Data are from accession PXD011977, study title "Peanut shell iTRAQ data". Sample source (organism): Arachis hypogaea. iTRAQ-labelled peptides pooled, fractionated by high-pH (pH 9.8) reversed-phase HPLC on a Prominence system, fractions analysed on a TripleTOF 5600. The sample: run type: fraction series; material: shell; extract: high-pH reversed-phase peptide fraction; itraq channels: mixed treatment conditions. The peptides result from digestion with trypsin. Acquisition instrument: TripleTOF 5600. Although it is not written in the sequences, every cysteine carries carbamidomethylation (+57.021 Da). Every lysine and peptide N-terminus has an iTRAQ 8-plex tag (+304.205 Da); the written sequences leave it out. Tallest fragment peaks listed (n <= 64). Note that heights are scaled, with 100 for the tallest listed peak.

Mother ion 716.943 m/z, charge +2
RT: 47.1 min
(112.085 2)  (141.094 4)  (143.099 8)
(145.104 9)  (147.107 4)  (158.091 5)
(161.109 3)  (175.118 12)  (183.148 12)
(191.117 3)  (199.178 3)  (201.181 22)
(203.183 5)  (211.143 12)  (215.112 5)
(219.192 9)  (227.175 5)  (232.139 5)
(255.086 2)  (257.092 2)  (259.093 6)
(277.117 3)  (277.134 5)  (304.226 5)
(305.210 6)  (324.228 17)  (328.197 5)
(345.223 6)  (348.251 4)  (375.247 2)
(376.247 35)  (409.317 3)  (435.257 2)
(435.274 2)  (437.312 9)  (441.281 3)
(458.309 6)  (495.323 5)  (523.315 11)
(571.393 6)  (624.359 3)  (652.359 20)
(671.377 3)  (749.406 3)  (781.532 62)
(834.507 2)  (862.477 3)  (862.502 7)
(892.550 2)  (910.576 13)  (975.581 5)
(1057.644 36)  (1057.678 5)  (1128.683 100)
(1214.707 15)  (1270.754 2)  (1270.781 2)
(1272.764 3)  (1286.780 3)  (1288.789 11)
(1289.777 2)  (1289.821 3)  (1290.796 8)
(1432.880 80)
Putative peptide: AFEPILLLGR (prob. 99%)
Modified residues: only the fixed ones; Intensity explained: 56%; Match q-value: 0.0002; Precursor neutral mass: 1431.871 Da; Order taken from the database: none
What each peak is: imm R-NH3 (112.09), y1-NH3+ (158.09), y1+ (175.12), y2-NH3+ (215.11), y2+ (232.14), cleaved tag (305.21), int. PIL (324.23), y3-NH3+ (328.20), y3+ (345.22), a1+ (348.25), b1+ (376.25), int. PILL (437.31), y4-NH3+ (441.28), y4+ (458.31), a2+ (495.32), b2+ (523.32), y5+ (571.39), a3+ (624.36), b3+ (652.36), b4+ (749.41), y7+ (781.53), a5+ (834.51), b5+ (862.50), y8-H2O+ (892.55), y8+ (910.58), b6+ (975.58), y9+ (1057.64), prec+ (1432.88)